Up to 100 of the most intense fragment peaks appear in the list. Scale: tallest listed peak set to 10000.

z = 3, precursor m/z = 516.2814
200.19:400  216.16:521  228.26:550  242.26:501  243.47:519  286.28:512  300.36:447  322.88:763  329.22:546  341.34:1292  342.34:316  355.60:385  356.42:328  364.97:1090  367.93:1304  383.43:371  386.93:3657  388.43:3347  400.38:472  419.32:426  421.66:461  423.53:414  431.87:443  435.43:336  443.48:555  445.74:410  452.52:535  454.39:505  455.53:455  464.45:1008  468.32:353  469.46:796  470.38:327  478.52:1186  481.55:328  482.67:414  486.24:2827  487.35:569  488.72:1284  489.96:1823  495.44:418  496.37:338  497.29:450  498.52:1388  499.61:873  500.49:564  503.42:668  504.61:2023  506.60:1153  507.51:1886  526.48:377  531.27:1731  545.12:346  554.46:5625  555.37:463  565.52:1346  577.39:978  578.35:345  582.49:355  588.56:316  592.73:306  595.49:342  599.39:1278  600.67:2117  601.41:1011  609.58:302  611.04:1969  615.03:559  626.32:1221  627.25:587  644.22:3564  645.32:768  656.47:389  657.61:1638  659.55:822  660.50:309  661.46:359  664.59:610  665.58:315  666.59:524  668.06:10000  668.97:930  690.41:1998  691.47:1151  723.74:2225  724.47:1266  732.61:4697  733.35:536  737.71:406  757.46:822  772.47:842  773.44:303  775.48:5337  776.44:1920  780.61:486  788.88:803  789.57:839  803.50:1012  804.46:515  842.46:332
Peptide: TNLAMIQPTIPGYK [99%]
Elemental formula: C70H115N17O20S
Calculated monoisotopic mass: 1545.8225 Da
Mass error: -0.1 ppm
Bond coverage: 8 of 13
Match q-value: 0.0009
Observed mass: 1545.822 Da
Matched peaks: 216.16 b2 | 329.22 b3 | 386.93 b7^2+ | 388.43 y7^2+ | 464.45 y4 | 486.24 b9^2+ | 531.27 b5 | 577.39 y5 | 578.35 y5 isotope | 626.32 b6-H2O | 627.25 b6-H2O isotope | 644.22 b6 | 645.32 b6 isotope | 723.74 y13^2+ | 772.47 b7 | 773.44 b7 isotope | 775.48 y7 | 776.44 y7 isotope

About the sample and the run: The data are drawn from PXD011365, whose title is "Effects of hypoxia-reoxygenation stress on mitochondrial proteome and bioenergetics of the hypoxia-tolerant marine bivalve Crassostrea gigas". Source species: Magallana gigas. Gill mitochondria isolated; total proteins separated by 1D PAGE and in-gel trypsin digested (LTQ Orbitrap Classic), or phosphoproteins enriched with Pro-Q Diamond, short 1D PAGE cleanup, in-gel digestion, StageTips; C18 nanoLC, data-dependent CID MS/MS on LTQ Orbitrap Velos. Sample details: material: gill mitochondria; extract: phosphoprotein-enriched mitochondrial proteins. Peptides were produced with trypsin as the protease. The fragment scans are low resolution (about ±0.5 m/z).